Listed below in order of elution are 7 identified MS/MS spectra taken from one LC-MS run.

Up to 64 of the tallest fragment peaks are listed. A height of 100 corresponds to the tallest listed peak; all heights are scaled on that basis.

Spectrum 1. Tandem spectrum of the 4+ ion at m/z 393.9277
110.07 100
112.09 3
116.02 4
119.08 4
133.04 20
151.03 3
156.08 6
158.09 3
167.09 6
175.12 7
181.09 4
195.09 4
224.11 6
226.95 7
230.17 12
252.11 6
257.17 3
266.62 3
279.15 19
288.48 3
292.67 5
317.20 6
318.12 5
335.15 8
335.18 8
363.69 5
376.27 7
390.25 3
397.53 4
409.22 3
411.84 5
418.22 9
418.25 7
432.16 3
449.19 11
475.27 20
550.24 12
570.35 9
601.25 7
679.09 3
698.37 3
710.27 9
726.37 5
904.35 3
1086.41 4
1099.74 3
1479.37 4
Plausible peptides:
  [+229.1629]-STGHGGHC[+57.0215]TNC[+57.0215]R, probability 0.99
Order not shown by the fragments: H4-G5
Annotation:
110.07 100 H immonium
112.09 3 R-17 immonium
116.02 4 unknown
119.08 4 unknown
133.04 20 C(cam) immonium
151.03 3 unknown
156.08 6 unknown
158.09 3 y1-17
167.09 6 int(GH-28)
175.12 7 y1
181.09 4 unknown
195.09 4 int(GH)
224.11 6 unknown
226.95 7 unknown
230.17 12 cleaved tag
252.11 6 int(GHG)
257.17 3 unknown
266.62 3 unknown
279.15 19 unknown
288.48 3 b7^3
292.67 5 unknown
317.20 6 b1
318.12 5 y2-17
335.15 8 y2
335.18 8 b5^2
363.69 5 b6^2
376.27 7 unknown
390.25 3 a2
397.53 4 unknown
409.22 3 unknown
411.84 5 unknown
418.22 9 unknown
418.25 7 b2
432.16 3 y3-17
449.19 11 y3
475.27 20 b3
550.24 12 y4
570.35 9 unknown
601.25 7 unknown
679.09 3 unknown
698.37 3 a6
710.27 9 y5
726.37 5 b6
904.35 3 y7
1086.41 4 unknown
1099.74 3 unknown
1479.37 4 unknown

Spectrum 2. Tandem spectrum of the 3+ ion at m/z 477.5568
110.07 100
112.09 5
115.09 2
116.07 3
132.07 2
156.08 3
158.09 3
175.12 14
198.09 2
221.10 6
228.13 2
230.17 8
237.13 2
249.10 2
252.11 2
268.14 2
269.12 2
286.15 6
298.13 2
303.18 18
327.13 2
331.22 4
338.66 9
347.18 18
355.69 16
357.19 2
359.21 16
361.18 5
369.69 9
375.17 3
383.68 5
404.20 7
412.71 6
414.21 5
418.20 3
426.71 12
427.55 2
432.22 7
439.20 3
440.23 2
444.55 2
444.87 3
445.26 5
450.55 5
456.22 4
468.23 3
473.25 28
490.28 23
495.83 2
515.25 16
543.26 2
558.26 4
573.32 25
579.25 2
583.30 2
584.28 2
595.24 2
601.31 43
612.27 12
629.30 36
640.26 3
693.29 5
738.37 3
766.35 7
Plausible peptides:
  [+229.1629]-ENQHNM[+15.9949]EQR, probability 0.99
Order not shown by the fragments: none
Annotation:
110.07 100 H immonium
112.09 5 R-17 immonium
115.09 2 unknown
116.07 3 unknown
132.07 2 unknown
156.08 3 unknown
158.09 3 y1-17
175.12 14 y1
198.09 2 unknown
221.10 6 unknown
228.13 2 unknown
230.17 8 cleaved tag
237.13 2 unknown
249.10 2 unknown
252.11 2 int(HN)
268.14 2 unknown
269.12 2 unknown
286.15 6 y2-17
298.13 2 unknown
303.18 18 y2
327.13 2 unknown
331.22 4 a1
338.66 9 unknown
347.18 18 unknown
355.69 16 unknown
357.19 2 unknown
359.21 16 b1
361.18 5 b4-17^2
369.69 9 b4^2
375.17 3 unknown
383.68 5 unknown
404.20 7 unknown
412.71 6 unknown
414.21 5 y3-18
418.20 3 b5-17^2
426.71 12 b5^2
427.55 2 unknown
432.22 7 y3
439.20 3 unknown
440.23 2 unknown
444.55 2 unknown
444.87 3 unknown
445.26 5 a2
450.55 5 unknown
456.22 4 b2-17
468.23 3 unknown
473.25 28 b2
490.28 23 unknown
495.83 2 unknown
515.25 16 y4-64
543.26 2 unknown
558.26 4 unknown
573.32 25 a3
579.25 2 y4
583.30 2 b3-18
584.28 2 b3-17
595.24 2 unknown
601.31 43 b3
612.27 12 unknown
629.30 36 y5-64
640.26 3 unknown
693.29 5 y5
738.37 3 b4
766.35 7 y6-64

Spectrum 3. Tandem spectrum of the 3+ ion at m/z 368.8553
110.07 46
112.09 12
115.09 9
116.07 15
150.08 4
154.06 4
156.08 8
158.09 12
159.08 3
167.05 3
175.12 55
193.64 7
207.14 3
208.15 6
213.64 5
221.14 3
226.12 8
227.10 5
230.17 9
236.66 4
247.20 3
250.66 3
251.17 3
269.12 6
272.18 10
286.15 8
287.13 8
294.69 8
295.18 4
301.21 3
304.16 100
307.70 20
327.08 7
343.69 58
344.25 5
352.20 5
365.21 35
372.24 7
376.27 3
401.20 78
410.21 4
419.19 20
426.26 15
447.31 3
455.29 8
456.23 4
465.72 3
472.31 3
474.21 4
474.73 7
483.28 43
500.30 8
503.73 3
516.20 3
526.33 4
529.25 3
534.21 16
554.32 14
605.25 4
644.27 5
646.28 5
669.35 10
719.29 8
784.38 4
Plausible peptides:
  [+229.1629]-RGGADDER, probability 0.99
Order not shown by the fragments: none
Annotation:
110.07 46 unknown
112.09 12 R-17 immonium
115.09 9 unknown
116.07 15 unknown
150.08 4 unknown
154.06 4 unknown
156.08 8 unknown
158.09 12 y1-17
159.08 3 unknown
167.05 3 unknown
175.12 55 y1
193.64 7 b1^2
207.14 3 unknown
208.15 6 unknown
213.64 5 b2-17^2
221.14 3 unknown
226.12 8 unknown
227.10 5 unknown
230.17 9 cleaved tag
236.66 4 unknown
247.20 3 unknown
250.66 3 b3^2
251.17 3 unknown
269.12 6 unknown
272.18 10 unknown
286.15 8 y2-18
287.13 8 y2-17
294.69 8 unknown
295.18 4 unknown
301.21 3 unknown
304.16 100 y2
307.70 20 unknown
327.08 7 unknown
343.69 58 b5^2
344.25 5 unknown
352.20 5 unknown
365.21 35 unknown
372.24 7 unknown
376.27 3 unknown
401.20 78 b6^2
410.21 4 unknown
419.19 20 y3
426.26 15 b2-17
447.31 3 unknown
455.29 8 unknown
456.23 4 unknown
465.72 3 b7^2
472.31 3 unknown
474.21 4 unknown
474.73 7 unknown
483.28 43 b3-17
500.30 8 unknown
503.73 3 unknown
516.20 3 y4-18
526.33 4 unknown
529.25 3 unknown
534.21 16 y4
554.32 14 b4-17
605.25 4 y5
644.27 5 unknown
646.28 5 unknown
669.35 10 b5-17
719.29 8 y7
784.38 4 b6-17

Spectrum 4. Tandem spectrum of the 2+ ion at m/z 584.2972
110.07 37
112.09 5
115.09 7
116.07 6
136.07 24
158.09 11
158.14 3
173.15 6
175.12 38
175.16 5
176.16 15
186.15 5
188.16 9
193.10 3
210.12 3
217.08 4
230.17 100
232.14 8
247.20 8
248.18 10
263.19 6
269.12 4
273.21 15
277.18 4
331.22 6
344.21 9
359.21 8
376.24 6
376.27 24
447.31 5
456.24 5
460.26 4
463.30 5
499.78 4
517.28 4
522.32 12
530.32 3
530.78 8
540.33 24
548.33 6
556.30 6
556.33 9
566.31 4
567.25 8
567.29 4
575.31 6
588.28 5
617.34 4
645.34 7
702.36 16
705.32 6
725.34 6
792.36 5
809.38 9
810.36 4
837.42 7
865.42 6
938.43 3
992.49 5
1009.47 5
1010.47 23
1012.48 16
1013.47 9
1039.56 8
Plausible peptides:
  [+229.1629]-ETGQGYQR, probability 0.99
Order not shown by the fragments: none
Annotation:
110.07 37 unknown
112.09 5 R-17 immonium
115.09 7 unknown
116.07 6 unknown
136.07 24 Y immonium
158.09 11 y1-17
158.14 3 unknown
173.15 6 unknown
175.12 38 y1
175.16 5 unknown
176.16 15 unknown
186.15 5 unknown
188.16 9 unknown
193.10 3 unknown
210.12 3 unknown
217.08 4 unknown
230.17 100 cleaved tag
232.14 8 unknown
247.20 8 unknown
248.18 10 unknown
263.19 6 unknown
269.12 4 unknown
273.21 15 unknown
277.18 4 unknown
331.22 6 a1
344.21 9 unknown
359.21 8 b1
376.24 6 unknown
376.27 24 unknown
447.31 5 unknown
456.24 5 unknown
460.26 4 b2
463.30 5 unknown
499.78 4 unknown
517.28 4 b3
522.32 12 unknown
530.32 3 unknown
530.78 8 unknown
540.33 24 unknown
548.33 6 unknown
556.30 6 unknown
556.33 9 unknown
566.31 4 unknown
567.25 8 unknown
567.29 4 unknown
575.31 6 unknown
588.28 5 unknown
617.34 4 a4
645.34 7 b4
702.36 16 b5
705.32 6 unknown
725.34 6 unknown
792.36 5 y7-17
809.38 9 y7
810.36 4 unknown
837.42 7 a6
865.42 6 b6
938.43 3 unknown
992.49 5 unknown
1009.47 5 unknown
1010.47 23 unknown
1012.48 16 unknown
1013.47 9 unknown
1039.56 8 unknown

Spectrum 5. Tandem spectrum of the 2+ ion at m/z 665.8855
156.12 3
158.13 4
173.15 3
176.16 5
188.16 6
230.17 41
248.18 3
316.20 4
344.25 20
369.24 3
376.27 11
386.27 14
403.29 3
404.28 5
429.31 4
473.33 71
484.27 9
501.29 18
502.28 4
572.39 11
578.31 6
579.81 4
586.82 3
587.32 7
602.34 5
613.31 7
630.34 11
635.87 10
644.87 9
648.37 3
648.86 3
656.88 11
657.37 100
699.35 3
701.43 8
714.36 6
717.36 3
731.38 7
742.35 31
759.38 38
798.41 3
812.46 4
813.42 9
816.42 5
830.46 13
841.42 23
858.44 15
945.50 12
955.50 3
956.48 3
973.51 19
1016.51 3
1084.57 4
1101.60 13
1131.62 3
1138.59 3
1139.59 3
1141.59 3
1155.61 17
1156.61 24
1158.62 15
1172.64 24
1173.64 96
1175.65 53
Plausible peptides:
  [+229.1629]-RDEEVPK[+229.1629], probability 0.99
Order not shown by the fragments: none
Annotation:
156.12 3 unknown
158.13 4 unknown
173.15 3 unknown
176.16 5 unknown
188.16 6 unknown
230.17 41 cleaved tag
248.18 3 unknown
316.20 4 unknown
344.25 20 unknown
369.24 3 unknown
376.27 11 y1
386.27 14 b1
403.29 3 unknown
404.28 5 unknown
429.31 4 unknown
473.33 71 y2
484.27 9 b2-17
501.29 18 b2
502.28 4 unknown
572.39 11 y3
578.31 6 unknown
579.81 4 unknown
586.82 3 unknown
587.32 7 unknown
602.34 5 a3
613.31 7 b3-17
630.34 11 b3
635.87 10 unknown
644.87 9 unknown
648.37 3 unknown
648.86 3 unknown
656.88 11 parent-18^2
657.37 100 parent-17^2
699.35 3 unknown
701.43 8 y4
714.36 6 unknown
717.36 3 unknown
731.38 7 a4
742.35 31 b4-17
759.38 38 b4
798.41 3 unknown
812.46 4 y5-18
813.42 9 unknown
816.42 5 unknown
830.46 13 unknown
841.42 23 b5-17
858.44 15 b5
945.50 12 y6
955.50 3 b6
956.48 3 unknown
973.51 19 unknown
1016.51 3 unknown
1084.57 4 unknown
1101.60 13 unknown
1131.62 3 unknown
1138.59 3 unknown
1139.59 3 unknown
1141.59 3 unknown
1155.61 17 unknown
1156.61 24 unknown
1158.62 15 unknown
1172.64 24 unknown
1173.64 96 unknown
1175.65 53 unknown

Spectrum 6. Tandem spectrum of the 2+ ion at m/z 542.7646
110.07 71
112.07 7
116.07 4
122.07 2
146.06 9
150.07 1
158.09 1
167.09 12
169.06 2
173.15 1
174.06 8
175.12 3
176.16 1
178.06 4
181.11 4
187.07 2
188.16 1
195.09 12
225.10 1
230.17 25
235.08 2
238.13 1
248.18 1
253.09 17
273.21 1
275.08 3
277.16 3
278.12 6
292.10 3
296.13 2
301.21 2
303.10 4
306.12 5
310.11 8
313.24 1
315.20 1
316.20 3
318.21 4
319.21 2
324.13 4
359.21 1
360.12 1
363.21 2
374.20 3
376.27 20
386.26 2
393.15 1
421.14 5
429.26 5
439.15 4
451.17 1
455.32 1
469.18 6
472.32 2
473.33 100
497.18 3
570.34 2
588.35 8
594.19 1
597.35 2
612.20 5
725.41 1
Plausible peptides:
  [+42.0106]-MEGHDPK[+229.1629], probability 0.99
Order not shown by the fragments: none
Annotation:
110.07 71 H immonium
112.07 7 unknown
116.07 4 unknown
122.07 2 unknown
146.06 9 a1
150.07 1 unknown
158.09 1 unknown
167.09 12 int(GH-28)
169.06 2 int(EG-18)
173.15 1 unknown
174.06 8 b1
175.12 3 unknown
176.16 1 unknown
178.06 4 unknown
181.11 4 unknown
187.07 2 int(EG)
188.16 1 unknown
195.09 12 int(GH)
225.10 1 int(HD-28)
230.17 25 cleaved tag
235.08 2 unknown
238.13 1 unknown
248.18 1 unknown
253.09 17 int(HD)
273.21 1 unknown
275.08 3 unknown
277.16 3 unknown
278.12 6 unknown
292.10 3 unknown
296.13 2 unknown
301.21 2 unknown
303.10 4 b2
306.12 5 int(EGH-18)
310.11 8 int(GHD)
313.24 1 unknown
315.20 1 unknown
316.20 3 unknown
318.21 4 unknown
319.21 2 unknown
324.13 4 int(EGH)
359.21 1 unknown
360.12 1 b3
363.21 2 y4^2
374.20 3 unknown
376.27 20 y1
386.26 2 unknown
393.15 1 unknown
421.14 5 unknown
429.26 5 unknown
439.15 4 int(EGHD)
451.17 1 unknown
455.32 1 y2-18
469.18 6 a4
472.32 2 unknown
473.33 100 y2
497.18 3 b4
570.34 2 y3-18
588.35 8 y3
594.19 1 b5-18
597.35 2 unknown
612.20 5 b5
725.41 1 y4

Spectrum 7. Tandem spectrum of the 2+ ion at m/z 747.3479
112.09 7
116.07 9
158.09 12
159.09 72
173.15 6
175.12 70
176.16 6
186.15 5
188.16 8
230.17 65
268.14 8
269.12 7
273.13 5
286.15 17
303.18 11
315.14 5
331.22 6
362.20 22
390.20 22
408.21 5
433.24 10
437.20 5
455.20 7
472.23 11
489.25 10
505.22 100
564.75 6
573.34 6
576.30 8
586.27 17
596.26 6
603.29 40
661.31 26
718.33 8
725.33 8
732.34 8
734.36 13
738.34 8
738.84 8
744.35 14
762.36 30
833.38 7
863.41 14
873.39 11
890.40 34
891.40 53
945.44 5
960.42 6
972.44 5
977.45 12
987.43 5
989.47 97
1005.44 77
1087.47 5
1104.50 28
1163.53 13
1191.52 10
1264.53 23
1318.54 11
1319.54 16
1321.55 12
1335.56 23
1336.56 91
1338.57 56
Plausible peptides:
  [+229.1629]-C[+57.0215]DVGTENWQR, probability 0.99
Order not shown by the fragments: none
Annotation:
112.09 7 R-17 immonium
116.07 9 unknown
158.09 12 y1-17
159.09 72 W immonium
173.15 6 unknown
175.12 70 y1
176.16 6 unknown
186.15 5 unknown
188.16 8 unknown
230.17 65 cleaved tag
268.14 8 unknown
269.12 7 unknown
273.13 5 unknown
286.15 17 y2-17
303.18 11 y2
315.14 5 int(WQ)
331.22 6 unknown
362.20 22 a1
390.20 22 b1
408.21 5 unknown
433.24 10 unknown
437.20 5 unknown
455.20 7 unknown
472.23 11 y3-17
489.25 10 y3
505.22 100 b2
564.75 6 unknown
573.34 6 unknown
576.30 8 a3
586.27 17 y4-17
596.26 6 unknown
603.29 40 y4
661.31 26 b4
718.33 8 unknown
725.33 8 unknown
732.34 8 y5
734.36 13 a5
738.34 8 parent-18^2
738.84 8 parent-17^2
744.35 14 b5-18
762.36 30 b5
833.38 7 y6
863.41 14 a6
873.39 11 b6-18
890.40 34 y7
891.40 53 b6
945.44 5 unknown
960.42 6 unknown
972.44 5 y8-17
977.45 12 a7
987.43 5 b7-18
989.47 97 y8
1005.44 77 b7
1087.47 5 y9-17
1104.50 28 y9
1163.53 13 a8
1191.52 10 b8
1264.53 23 unknown
1318.54 11 unknown
1319.54 16 unknown
1321.55 12 unknown
1335.56 23 unknown
1336.56 91 unknown
1338.57 56 unknown

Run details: Digest: trypsin. MS/MS fragmentation: HCD.